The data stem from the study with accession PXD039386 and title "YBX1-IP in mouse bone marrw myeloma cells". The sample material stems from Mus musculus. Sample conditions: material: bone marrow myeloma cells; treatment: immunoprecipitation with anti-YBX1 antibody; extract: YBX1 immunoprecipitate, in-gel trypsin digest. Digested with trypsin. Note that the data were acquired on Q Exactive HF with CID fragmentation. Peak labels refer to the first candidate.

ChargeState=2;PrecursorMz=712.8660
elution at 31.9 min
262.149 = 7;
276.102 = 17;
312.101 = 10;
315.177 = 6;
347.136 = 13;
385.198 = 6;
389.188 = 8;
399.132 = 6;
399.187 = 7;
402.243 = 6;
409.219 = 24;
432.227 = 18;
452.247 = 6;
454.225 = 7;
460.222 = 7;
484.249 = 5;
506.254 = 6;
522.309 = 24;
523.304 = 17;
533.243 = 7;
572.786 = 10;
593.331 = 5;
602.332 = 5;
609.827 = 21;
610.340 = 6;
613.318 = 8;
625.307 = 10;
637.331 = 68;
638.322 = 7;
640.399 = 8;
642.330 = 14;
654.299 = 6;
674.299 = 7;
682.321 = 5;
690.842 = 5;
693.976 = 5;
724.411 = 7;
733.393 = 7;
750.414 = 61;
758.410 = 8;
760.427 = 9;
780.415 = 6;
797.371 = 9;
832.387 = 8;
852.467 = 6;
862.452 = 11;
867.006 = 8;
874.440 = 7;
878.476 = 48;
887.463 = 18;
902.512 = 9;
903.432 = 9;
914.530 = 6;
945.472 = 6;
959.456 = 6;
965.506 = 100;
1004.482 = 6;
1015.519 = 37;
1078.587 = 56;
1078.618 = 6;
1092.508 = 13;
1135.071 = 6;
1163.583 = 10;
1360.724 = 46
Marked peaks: 262.149 (y2 +SR), 409.219 (y3 +F), 522.309 (y4 +L), 637.331 (y5 +D), 750.414 (y6 +L), 878.476 (y7 +Q), 965.506 (y8 +S), 1078.587 (y9 +L), 613.318 (y10^2 +M[Oxidation]), 347.136 (b4), 460.222 (b5 +L), 903.432 (b9), 1163.583 (b11 +LF), 733.393 (y6-NH3), 432.227 (a5), 276.102 (int. AGM[Oxidation]), 389.188 (int. AGM[Oxidation]L)
Top candidate: AAGM[Oxidation]LSQLDLFSR [confident, 99%]
Modified residues: oxidation on M4 | Matched intensity: 53% | Source protein: Immunoglobulin-binding protein 1 (Igbp1, Q61249) | Residues: 53-65 | Protein's organism: Mus musculus | Measured neutral mass: 1423.717 Da